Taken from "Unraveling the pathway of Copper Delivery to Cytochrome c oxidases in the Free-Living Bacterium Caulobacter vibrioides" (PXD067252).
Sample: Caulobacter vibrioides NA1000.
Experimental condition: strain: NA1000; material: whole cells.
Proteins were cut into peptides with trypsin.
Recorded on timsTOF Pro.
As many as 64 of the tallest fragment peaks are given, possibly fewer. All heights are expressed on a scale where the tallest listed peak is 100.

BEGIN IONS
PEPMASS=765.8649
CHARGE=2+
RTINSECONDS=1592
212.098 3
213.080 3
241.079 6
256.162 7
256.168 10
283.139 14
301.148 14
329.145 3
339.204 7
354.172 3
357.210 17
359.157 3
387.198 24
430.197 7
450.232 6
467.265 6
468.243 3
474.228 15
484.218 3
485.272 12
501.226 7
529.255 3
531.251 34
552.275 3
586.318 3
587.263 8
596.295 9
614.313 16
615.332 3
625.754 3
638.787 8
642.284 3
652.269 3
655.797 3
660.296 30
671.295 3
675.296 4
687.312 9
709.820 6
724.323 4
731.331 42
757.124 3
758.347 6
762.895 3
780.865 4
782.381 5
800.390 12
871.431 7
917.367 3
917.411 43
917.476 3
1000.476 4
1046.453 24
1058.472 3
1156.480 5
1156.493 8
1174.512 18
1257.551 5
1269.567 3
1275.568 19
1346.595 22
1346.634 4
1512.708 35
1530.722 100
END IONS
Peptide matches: {"IAATQEWAEGSPDR": 0.99}
Calculated monoisotopic mass: 1529.7110 Da
Matched intensity: 74%
Backbone bonds with an ion: 10 of 13
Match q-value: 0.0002
Source protein: Methionine--tRNA ligase (metG, B8H5U4)
Species: Caulobacter vibrioides
Cleavage: one end was not made by the enzyme
Peak assignments:
- b3, 256.168
- internal-ATQ-18, 283.139
- internal-ATQ, 301.148
- b4-18, 339.204
- b4, 357.210
- internal-TQE, 359.157
- y3, 387.198
- b5-18, 467.265
- b5-17, 468.243
- y4, 474.228
- b5, 485.272
- y5, 531.251
- a6, 586.318
- b6, 614.313
- y6-18, 642.284
- y6, 660.296
- y7, 731.331
- b7-18, 782.381
- b7, 800.390
- b8, 871.431
- y8, 917.411
- b9, 1000.476
- y9, 1046.453
- y10-18, 1156.493
- y10, 1174.512
- y11-18, 1257.551
- y11, 1275.568
- y12, 1346.595
- parent, 1530.722